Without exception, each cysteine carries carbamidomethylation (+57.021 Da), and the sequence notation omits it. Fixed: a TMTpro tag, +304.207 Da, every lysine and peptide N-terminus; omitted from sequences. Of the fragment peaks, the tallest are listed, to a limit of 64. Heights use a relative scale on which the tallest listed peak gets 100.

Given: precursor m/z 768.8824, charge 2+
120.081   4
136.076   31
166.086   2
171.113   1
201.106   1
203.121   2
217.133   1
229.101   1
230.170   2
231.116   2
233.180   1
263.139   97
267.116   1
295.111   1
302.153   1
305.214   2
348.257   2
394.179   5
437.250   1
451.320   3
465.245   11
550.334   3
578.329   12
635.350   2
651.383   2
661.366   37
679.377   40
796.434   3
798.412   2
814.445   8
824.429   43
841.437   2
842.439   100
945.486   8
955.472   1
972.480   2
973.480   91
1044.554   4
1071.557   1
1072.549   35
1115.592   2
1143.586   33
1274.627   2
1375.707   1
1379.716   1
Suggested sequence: CLTYMVAMPF - firm, 99%
Modifications: only the fixed ones; Monoisotopic mass: 1535.7511 Da; Error: -0.6 ppm; Share of listed intensity explained: 96%; Bond coverage: 9 of 9; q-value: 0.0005; Measured neutral mass: 1535.750 Da
Fragment matches: 120.081 Imm-F, 136.076 Imm-Y, 166.086 y(1), 171.113 int(VA), 201.106 int(MP-CO), 203.121 int(MV-CO), 229.101 int(MP), 231.116 int(MV), 263.139 y(2), 267.116 int(YM-CO), 295.111 int(YM), 302.153 int(MVA), 305.214 tag ion, 394.179 y(3), 437.250 a(1), 465.245 b(1), 550.334 a(2), 578.329 b(2), 651.383 a(3), 661.366 b(3)-H2O, 679.377 b(3), 814.445 a(4), 824.429 b(4)-H2O, 842.439 b(4), 945.486 a(5), 955.472 b(5)-H2O, 973.480 b(5), 1044.554 a(6), 1072.549 b(6), 1115.592 a(7), 1143.586 b(7), 1274.627 b(8)

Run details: Source species: Rattus norvegicus. Sample details: material: hippocampus; time: aged (70 weeks old at start); tmt mix: ethanol gavage and water gavage rats; fraction: 5. Enzymatic digestion was performed using trypsin. The data come from Q Exactive HF.